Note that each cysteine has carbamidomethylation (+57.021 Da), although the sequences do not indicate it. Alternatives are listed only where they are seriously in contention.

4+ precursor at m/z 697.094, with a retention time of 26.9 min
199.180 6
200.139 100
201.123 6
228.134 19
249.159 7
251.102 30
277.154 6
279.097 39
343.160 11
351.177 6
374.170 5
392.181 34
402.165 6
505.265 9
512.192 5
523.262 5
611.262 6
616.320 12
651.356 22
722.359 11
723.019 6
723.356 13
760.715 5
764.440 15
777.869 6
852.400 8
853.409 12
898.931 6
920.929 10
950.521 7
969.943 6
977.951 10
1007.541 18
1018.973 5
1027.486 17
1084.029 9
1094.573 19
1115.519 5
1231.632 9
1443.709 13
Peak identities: 200.139 is a2, 201.123 is int(IS), 228.134 is b2, 249.159 is int(YL-CO), 251.102 is int(DY-CO), 277.154 is int(YL), 279.097 is int(DY), 343.160 is b3, 351.177 is int(VNH), 392.181 is int(IDY), 505.265 is int(IDYL), 512.192 is int(NHME), 616.320 is y10²⁺, 651.356 is y5, 722.359 is y12²⁺, 723.019 is y18³⁺, 723.356 is y18³⁺ 13C, 760.715 is y19³⁺, 764.440 is y6, 777.869 is b13²⁺, 852.400 is y14²⁺, 853.409 is y21³⁺, 920.929 is y15²⁺, 950.521 is y7, 977.951 is y16²⁺, 1007.541 is y8, 1018.973 is y17-NH3²⁺, 1027.486 is y17²⁺, 1084.029 is y18²⁺, 1094.573 is y9, 1231.632 is y10, 1443.709 is y12
First choice: NIDYLIVNHMEPDHSGWISNFRK
Confidence: secure
Could also be: none found
Share of listed intensity explained: 92% | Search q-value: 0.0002 | Observed mass: 2784.347 Da

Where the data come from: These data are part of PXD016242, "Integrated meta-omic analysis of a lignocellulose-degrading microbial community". Experimental condition: organism: SEM1b microbial consortium (Ruminiclostridium thermocellum, Coprothermobacter proteolyticus, Methanothermobacter thermautotrophicus and others); material: cells from culture; medium: spruce cellulose medium; time: 18 h. Digestion enzyme: trypsin. The measurements used Q Exactive as the mass spectrometer and HCD for fragmentation.